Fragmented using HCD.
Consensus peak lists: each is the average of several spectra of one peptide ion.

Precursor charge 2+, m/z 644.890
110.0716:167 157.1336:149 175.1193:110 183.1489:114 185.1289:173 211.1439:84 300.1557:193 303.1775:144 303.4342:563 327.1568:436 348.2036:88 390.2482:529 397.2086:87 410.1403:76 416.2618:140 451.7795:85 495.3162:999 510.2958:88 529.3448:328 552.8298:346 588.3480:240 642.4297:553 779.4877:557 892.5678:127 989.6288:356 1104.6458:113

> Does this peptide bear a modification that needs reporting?
No reportable modification.

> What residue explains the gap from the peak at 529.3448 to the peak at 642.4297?
Spacing 113.0849 -> leucine or isoleucine (L/I), residue mass 113.0841.

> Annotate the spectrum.
110.0716,immonium H
157.1336,a2
175.1193,y1
183.1489,internal PL-28
185.1289,b2
211.1439,internal PL
300.1557,b3
303.1775,y3
348.2036,internal PLH
390.2482,y7^2+
397.2086,b4
416.2618,y4
495.3162,y9^2+
510.2958,b5
529.3448,y5
552.8298,y10^2+
588.3480,y11^2+
642.4297,y6
779.4877,y7
892.5678,y8
989.6288,y9
1104.6458,y10

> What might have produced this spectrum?
LADPLHLILGAR
Reliability: 99%